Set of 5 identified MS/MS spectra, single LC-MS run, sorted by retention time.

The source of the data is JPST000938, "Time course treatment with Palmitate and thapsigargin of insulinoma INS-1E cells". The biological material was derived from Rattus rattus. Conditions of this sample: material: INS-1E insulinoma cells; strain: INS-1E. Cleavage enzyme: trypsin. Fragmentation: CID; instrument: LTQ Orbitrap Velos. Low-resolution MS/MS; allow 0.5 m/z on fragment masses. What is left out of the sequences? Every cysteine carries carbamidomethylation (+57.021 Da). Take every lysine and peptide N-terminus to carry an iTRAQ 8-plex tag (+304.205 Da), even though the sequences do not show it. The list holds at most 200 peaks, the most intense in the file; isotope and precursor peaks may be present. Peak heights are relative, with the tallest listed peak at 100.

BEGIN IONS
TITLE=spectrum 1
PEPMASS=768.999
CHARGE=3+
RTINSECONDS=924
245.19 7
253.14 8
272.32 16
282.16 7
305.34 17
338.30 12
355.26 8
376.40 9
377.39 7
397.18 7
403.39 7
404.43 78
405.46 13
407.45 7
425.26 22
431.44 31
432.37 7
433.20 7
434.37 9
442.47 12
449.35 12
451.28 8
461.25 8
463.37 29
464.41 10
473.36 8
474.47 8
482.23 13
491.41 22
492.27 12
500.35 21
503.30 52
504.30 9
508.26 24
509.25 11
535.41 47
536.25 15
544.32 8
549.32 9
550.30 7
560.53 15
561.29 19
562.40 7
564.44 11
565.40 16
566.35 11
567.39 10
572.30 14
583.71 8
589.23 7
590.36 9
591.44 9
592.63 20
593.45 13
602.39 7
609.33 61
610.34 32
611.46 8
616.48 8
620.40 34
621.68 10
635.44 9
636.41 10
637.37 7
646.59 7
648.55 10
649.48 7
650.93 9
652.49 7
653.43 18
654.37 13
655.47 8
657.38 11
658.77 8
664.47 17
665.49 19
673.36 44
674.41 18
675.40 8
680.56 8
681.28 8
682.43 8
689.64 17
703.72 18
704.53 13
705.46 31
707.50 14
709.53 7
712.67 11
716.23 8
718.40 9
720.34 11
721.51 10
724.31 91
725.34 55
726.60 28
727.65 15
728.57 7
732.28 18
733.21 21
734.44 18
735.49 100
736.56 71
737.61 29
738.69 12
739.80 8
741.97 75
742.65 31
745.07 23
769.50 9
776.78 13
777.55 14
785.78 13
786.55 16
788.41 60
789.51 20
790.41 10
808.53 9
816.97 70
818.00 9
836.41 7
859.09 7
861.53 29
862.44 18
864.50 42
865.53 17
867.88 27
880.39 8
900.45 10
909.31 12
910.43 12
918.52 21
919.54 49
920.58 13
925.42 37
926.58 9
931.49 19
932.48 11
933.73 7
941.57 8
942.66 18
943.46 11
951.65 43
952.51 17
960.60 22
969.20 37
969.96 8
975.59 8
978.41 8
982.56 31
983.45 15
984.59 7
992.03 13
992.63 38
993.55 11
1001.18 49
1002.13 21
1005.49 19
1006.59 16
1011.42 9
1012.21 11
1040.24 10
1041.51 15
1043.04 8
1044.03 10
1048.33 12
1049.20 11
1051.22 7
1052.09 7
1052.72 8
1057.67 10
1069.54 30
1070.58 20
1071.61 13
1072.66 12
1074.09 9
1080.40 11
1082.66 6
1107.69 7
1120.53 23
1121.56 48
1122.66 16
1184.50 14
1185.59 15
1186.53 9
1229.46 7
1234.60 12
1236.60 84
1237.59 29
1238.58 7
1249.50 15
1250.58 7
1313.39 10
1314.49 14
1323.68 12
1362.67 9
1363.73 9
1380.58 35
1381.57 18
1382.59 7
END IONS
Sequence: VSEDEQEDSGHDTM[Oxidation]SYR
Conf.: 0.99
Chemical formula: C85[13C]7H141N26[15N]O40S | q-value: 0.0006
Peaks accounted for: 338.30 is y2; 404.43 is b1; 405.46 is b1 isotope; 425.26 is y3; 463.37 is a2 or y7 2+; 473.36 is b2-H2O; 491.41 is b2; 535.41 is y9 2+; 572.30 is y4; 602.39 is b3-H2O; 620.40 is b3; 657.38 is y11 2+; 673.36 is y5; 674.41 is y5 isotope; 735.49 is b4; 788.41 is y6; 789.51 is y6 isotope; 816.97 is b12 2+; 864.50 is b5; 865.53 is b5 isotope; 925.42 is y7; 926.58 is y7 isotope; 951.65 is y16 2+; 982.56 is y8; 983.45 is y8 isotope; 992.63 is b6; 993.55 is b6 isotope; 1069.54 is y9; 1070.58 is y9 isotope; 1121.56 is b7; 1122.66 is b7 isotope; 1184.50 is y10; 1236.60 is b8; 1237.59 is b8 isotope; 1323.68 is b9; 1380.58 is b10; 1381.57 is b10 isotope

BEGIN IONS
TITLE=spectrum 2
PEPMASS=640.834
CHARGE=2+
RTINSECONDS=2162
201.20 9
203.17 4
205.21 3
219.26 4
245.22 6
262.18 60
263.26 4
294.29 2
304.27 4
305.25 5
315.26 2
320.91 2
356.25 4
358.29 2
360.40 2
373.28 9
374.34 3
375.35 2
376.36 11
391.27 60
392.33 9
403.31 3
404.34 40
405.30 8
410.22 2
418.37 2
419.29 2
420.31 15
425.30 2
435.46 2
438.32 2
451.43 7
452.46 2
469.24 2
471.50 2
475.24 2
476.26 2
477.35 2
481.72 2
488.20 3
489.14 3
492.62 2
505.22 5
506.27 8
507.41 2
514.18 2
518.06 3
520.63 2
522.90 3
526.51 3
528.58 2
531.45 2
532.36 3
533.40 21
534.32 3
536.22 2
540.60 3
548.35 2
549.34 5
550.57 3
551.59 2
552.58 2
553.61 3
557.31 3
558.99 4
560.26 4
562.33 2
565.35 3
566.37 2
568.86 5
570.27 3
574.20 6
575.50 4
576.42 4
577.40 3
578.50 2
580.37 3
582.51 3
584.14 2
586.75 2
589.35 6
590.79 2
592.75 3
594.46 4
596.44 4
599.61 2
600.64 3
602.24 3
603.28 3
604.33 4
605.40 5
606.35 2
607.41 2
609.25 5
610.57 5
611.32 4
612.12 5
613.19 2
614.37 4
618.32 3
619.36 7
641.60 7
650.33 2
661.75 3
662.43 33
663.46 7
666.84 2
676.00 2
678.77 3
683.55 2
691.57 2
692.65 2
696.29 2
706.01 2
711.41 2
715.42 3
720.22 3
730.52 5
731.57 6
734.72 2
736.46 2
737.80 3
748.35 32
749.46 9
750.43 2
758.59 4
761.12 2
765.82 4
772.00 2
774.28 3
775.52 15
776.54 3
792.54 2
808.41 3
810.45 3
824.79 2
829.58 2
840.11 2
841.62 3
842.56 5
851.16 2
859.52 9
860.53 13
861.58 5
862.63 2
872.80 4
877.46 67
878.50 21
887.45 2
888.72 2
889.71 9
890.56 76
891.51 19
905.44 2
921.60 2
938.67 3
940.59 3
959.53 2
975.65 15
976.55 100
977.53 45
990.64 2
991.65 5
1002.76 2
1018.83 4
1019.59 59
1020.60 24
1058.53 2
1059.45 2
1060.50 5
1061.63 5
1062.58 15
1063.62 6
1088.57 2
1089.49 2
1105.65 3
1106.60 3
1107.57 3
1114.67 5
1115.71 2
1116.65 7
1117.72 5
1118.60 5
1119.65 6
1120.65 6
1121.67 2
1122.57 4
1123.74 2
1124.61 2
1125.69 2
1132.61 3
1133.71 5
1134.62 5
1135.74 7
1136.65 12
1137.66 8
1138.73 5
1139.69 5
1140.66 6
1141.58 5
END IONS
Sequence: VEELDESR
Conf.: 0.99
Chemical formula: C46[13C]7H89N14[15N]O21 | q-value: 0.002
Peaks accounted for: 262.18 is y2; 373.28 is y3-H2O; 374.34 is y3-H2O isotope; 376.36 is a1; 391.27 is y3; 392.33 is y3 isotope; 404.34 is b1; 405.30 is b1 isotope; 506.27 is y4; 507.41 is y4 isotope; 533.40 is b2; 534.32 is b2 isotope; 619.36 is y5; 662.43 is b3; 663.46 is b3 isotope; 748.35 is y6; 749.46 is y6 isotope; 775.52 is b4; 776.54 is b4 isotope; 859.52 is y7-H2O; 877.46 is y7; 878.50 is y7 isotope; 890.56 is b5; 891.51 is b5 isotope; 1019.59 is b6; 1020.60 is b6 isotope; 1106.60 is b7

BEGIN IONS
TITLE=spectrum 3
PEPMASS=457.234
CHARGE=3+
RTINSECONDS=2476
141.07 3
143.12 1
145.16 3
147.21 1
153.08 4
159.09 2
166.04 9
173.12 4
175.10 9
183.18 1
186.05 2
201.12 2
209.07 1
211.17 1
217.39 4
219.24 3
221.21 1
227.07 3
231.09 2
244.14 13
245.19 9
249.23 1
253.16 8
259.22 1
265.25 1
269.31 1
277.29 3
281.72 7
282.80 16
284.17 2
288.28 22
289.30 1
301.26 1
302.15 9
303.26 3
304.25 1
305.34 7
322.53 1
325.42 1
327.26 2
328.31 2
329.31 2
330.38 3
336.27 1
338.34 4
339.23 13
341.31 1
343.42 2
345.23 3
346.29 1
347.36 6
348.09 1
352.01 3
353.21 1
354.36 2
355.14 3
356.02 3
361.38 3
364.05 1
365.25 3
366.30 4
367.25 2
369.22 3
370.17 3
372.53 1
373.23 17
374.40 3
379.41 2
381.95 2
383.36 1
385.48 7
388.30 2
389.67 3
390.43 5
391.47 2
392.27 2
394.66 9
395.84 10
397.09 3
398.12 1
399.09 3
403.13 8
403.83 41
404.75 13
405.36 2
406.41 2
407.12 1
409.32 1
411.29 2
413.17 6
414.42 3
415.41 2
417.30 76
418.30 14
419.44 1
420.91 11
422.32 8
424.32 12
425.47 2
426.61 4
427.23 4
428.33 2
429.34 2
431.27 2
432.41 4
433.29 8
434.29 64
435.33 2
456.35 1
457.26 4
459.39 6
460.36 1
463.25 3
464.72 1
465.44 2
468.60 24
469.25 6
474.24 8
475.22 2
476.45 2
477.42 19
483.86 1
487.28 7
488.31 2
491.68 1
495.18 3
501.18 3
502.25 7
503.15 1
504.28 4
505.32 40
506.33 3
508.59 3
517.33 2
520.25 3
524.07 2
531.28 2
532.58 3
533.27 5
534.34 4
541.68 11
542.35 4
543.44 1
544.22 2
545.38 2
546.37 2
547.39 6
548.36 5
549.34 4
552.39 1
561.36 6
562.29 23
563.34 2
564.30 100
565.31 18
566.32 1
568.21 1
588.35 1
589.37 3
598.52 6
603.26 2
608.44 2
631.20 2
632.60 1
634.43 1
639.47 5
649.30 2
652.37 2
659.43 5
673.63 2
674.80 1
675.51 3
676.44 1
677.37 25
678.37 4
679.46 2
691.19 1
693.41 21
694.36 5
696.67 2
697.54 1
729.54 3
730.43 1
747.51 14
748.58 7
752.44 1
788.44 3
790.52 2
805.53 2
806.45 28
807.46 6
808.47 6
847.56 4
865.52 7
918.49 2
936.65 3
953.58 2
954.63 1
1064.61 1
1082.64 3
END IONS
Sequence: EAGDEFELR
Conf.: 0.99
Chemical formula: C52[13C]7H92N15[15N]O21 | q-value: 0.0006
Peaks accounted for: 175.10 is y1; 282.80 is y4 2+; 288.28 is y2; 339.23 is b4 2+; 394.66 is b5-H2O 2+; 395.84 is y6-H2O 2+; 403.83 is b5 2+; 417.30 is y3; 418.30 is y3 isotope; 424.32 is y7-H2O 2+; 434.29 is b1; 435.33 is b1 isotope; 477.42 is b6 2+ or a2; 487.28 is b2-H2O; 488.31 is b2-H2O isotope; 505.32 is b2; 506.33 is b2 isotope; 541.68 is b7 2+; 562.29 is b3; 563.34 is b3 isotope; 564.30 is y4; 565.31 is y4 isotope; 677.37 is b4; 678.37 is b4 isotope; 693.41 is y5; 694.36 is y5 isotope; 806.45 is b5; 807.46 is b5 isotope; 808.47 is y6; 865.52 is y7

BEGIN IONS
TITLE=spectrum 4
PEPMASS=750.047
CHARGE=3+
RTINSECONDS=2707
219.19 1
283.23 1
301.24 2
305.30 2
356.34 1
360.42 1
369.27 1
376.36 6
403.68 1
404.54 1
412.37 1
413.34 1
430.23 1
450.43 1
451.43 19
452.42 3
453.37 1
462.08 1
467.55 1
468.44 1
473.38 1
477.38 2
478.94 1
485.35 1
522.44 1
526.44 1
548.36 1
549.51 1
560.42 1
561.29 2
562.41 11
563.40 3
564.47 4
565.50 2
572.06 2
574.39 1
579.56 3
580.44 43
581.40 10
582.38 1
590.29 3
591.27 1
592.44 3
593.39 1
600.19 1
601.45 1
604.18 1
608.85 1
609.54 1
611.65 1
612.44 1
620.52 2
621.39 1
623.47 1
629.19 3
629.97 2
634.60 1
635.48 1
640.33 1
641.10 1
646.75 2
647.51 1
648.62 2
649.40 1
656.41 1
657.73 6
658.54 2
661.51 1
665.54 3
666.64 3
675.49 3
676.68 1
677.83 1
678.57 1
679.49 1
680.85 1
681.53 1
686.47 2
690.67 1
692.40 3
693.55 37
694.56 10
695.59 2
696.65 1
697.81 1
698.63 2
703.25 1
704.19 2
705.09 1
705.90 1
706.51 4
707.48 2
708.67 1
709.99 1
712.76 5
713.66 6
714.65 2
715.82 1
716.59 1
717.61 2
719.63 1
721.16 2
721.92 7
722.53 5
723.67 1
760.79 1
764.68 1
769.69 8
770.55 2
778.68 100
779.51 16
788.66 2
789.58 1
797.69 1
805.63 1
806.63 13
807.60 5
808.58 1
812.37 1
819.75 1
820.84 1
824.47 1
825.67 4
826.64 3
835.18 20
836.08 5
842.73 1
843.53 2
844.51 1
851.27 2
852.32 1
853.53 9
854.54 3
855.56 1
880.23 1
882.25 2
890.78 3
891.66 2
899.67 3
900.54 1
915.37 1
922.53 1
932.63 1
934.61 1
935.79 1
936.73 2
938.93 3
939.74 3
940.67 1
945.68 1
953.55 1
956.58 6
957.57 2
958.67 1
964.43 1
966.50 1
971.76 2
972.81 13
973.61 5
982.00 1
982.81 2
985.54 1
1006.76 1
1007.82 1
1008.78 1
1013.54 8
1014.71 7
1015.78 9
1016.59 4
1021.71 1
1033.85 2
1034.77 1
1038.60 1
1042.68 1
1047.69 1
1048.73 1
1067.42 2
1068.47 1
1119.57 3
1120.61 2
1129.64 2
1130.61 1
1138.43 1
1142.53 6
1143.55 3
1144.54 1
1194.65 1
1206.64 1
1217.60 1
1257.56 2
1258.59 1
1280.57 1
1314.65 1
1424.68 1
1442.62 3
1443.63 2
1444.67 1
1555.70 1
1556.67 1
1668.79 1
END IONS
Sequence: ATDNFCEDGQLIEK
Conf.: 0.99
Chemical formula: C82[13C]14H154N24[15N]2O33S | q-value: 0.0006
Peaks accounted for: 376.36 is b1; 451.43 is y1; 452.42 is y1 isotope; 562.41 is y2-H2O; 564.47 is a3; 580.44 is y2; 581.40 is y2 isotope; 592.44 is b3; 593.39 is b3 isotope; 675.49 is y3-H2O; 676.68 is y3-H2O isotope; 693.55 is y3; 694.56 is y3 isotope; 706.51 is b4; 707.48 is b4 isotope; 721.92 is b10 2+; 769.69 is b11-H2O 2+; 778.68 is b11 2+; 806.63 is y4; 807.60 is y4 isotope; 835.18 is b12 2+; 853.53 is b5; 854.54 is b5 isotope; 899.67 is b13 2+; 1013.54 is b6; 1142.53 is b7; 1143.55 is b7 isotope; 1442.62 is b10; 1443.63 is b10 isotope

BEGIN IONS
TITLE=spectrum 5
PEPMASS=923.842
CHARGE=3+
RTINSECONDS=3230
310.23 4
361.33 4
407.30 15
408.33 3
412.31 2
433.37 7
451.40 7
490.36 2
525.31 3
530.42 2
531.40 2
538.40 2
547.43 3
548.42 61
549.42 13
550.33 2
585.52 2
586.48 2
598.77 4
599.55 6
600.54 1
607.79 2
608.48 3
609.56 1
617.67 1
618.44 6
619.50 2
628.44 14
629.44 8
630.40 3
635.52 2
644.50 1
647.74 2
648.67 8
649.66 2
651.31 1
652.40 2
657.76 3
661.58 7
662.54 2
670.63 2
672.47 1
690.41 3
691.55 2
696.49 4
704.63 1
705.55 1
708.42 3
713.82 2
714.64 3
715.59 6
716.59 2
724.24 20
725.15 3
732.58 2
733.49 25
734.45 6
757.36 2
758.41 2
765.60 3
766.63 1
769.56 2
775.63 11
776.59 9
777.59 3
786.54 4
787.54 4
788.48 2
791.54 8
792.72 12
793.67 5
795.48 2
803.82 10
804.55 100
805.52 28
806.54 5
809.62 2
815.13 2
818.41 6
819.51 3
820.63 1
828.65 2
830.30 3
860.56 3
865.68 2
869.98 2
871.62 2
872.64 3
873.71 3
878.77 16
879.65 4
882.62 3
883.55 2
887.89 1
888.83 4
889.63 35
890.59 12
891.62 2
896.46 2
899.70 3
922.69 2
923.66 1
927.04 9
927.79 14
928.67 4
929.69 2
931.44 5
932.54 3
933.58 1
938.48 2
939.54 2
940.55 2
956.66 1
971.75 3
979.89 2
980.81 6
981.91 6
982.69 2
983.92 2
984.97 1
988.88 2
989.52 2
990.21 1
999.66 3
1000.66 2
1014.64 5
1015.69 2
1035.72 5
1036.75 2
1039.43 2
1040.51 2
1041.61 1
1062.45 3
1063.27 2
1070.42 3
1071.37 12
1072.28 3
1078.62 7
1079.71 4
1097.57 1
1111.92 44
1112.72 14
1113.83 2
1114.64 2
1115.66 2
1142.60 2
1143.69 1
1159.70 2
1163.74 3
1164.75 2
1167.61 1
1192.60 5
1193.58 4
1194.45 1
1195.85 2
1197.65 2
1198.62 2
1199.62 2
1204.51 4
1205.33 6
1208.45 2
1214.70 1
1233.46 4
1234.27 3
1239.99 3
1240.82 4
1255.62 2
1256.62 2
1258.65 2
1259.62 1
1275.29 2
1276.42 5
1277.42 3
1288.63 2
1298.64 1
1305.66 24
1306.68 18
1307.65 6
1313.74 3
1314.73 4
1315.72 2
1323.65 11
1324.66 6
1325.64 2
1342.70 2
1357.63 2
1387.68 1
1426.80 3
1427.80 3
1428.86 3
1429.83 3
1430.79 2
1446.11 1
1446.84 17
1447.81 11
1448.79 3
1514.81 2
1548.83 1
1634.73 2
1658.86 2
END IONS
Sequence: QGQDAIPPPDPGEQIFNLPK
Conf.: 0.99
Chemical formula: C111[13C]14H197N31[15N]2O37 | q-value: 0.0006
Peaks accounted for: 451.40 is y1; 490.36 is b2; 548.42 is y2; 549.42 is y2 isotope; 618.44 is b3; 619.50 is b3 isotope; 661.58 is y3; 724.24 is y10 2+; 733.49 is b4; 734.45 is b4 isotope; 775.63 is y4; 803.82 is b13 2+; 804.55 is b5; 805.52 is b5 isotope; 878.77 is y13 2+; 889.63 is a6; 927.04 is y14 2+; 1014.64 is b7; 1015.69 is b7 isotope; 1035.72 is y6; 1036.75 is y6 isotope; 1111.92 is b18 2+; 1163.74 is y7; 1164.75 is y7 isotope; 1305.66 is b10-H2O; 1306.68 is b10-H2O isotope; 1323.65 is b10; 1324.66 is b10 isotope; 1446.84 is y10; 1447.81 is y10 isotope